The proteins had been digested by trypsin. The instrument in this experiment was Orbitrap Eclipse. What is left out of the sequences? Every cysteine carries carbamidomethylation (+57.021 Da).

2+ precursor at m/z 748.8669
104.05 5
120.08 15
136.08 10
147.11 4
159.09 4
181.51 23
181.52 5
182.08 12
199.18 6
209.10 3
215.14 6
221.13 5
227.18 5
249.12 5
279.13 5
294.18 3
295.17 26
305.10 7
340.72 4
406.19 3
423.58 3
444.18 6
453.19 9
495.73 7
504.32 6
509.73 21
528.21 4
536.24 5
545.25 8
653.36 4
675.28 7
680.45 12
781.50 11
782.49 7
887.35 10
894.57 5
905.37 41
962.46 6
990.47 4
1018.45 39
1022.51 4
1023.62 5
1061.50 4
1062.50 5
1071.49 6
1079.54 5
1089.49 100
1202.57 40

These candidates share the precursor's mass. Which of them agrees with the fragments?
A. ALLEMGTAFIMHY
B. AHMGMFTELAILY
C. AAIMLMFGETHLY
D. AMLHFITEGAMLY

Chosen: B (AHMGMFTELAILY). Series b and y, matched ions: 1 for A, 12 for B, 3 for C and 3 for D.

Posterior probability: 99%
Ion assignments:
1089.49  b(10)+
905.37  b(8)+
1202.57  b(11)+
1018.45  b(9)+
295.17  y(2)+
509.73  b(9)++
120.08  imm. F
182.08  y(1)+
136.08  imm. Y
887.35  b(8)-H2O+
453.19  b(8)++
545.25  b(10)++
675.28  b(6)+
444.18  b(8)-H2O++
199.18  IL-CO internal
536.24  b(10)-H2O++
227.18  IL internal
221.13  FT-CO internal
104.05  imm. M
1062.50  a(10)+ 13C
249.12  FT internal
1061.50  a(10)+
528.21  b(5)+
209.10  b(2)+